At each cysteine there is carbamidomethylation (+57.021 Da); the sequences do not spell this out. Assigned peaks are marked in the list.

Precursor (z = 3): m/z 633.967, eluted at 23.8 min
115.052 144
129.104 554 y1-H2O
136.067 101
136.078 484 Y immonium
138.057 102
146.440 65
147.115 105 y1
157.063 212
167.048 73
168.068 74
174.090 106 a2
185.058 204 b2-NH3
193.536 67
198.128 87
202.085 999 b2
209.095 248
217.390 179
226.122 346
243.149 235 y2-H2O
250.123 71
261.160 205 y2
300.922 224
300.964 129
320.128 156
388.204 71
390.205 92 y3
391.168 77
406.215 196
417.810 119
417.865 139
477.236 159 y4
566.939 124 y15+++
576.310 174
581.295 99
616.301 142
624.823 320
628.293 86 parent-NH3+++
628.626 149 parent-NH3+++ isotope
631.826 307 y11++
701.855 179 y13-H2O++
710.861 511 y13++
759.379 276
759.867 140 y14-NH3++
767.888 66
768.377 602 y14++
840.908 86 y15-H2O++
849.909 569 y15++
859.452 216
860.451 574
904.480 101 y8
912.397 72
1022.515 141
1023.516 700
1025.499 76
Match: SNYDGTN[Deamidated]DKGEIKSENK
Chance of being right: 0.95
Theoretical neutral mass: 1898.8494 Da
Protein match: Extracellular electron transfer flavoprotein PplA (pplA, A0AAW9K6Z1)
Taxon: Carnobacterium maltaromaticum

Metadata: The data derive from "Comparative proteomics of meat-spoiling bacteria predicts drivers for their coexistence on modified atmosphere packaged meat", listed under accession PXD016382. Experimental condition: material: bacterial cells; medium: meat simulation medium; time: exponential growth phase. The peptides come from proteins digested with trypsin. Precursors were fragmented using HCD; instrument: Q Exactive HF-X.